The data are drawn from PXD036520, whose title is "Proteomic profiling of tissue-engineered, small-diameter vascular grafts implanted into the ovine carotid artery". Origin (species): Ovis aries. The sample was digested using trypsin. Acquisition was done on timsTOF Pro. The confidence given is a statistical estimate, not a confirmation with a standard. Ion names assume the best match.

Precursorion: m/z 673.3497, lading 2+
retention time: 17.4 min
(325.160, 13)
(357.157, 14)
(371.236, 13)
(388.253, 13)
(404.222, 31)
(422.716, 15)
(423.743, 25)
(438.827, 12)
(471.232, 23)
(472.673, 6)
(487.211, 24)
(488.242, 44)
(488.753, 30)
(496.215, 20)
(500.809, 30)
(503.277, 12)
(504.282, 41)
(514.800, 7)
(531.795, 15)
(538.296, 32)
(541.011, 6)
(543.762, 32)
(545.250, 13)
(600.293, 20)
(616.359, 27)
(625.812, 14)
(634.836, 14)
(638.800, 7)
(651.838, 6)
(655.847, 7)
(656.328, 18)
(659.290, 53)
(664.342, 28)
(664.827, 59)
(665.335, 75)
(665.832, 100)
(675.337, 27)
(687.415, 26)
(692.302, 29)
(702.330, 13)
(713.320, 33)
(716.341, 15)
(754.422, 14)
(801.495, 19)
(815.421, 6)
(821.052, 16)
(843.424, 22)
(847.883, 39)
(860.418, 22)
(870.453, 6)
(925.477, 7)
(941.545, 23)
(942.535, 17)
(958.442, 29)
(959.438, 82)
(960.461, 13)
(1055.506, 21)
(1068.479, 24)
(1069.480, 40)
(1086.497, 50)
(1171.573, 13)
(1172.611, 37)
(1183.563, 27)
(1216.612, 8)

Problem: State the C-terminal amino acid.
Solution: Lysine, written K.

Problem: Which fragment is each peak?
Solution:
665.832  precursor-NH3^2+ 2nd isotope
665.335  precursor-NH3^2+ isotope
664.827  precursor-NH3^2+
659.290  b5
1086.497  b9
1069.480  b9-NH3
543.762  b9^2+
958.442  b8
664.342  precursor-H2O^2+
616.359  y5
687.415  y6
1068.479  b9-H2O
843.424  b7
600.293  b10^2+
357.157  b6-NH3^2+
388.253  y3
371.236  y3-NH3
545.250  b4
503.277  y4
815.421  a7

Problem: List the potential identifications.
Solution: QRMENALDQLK
How sure: almost certain
Competing matches: none

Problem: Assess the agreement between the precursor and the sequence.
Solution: Using the theoretical m/z of 673.3483, one obtains an error of +2.1 ppm.

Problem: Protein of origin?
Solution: Transaldolase 1 (TALDO1, A0AC11BKY5), residues 9 to 19 (not unique: other genes encoding it, 1).

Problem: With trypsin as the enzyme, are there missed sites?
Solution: The peptide has 1, after R2.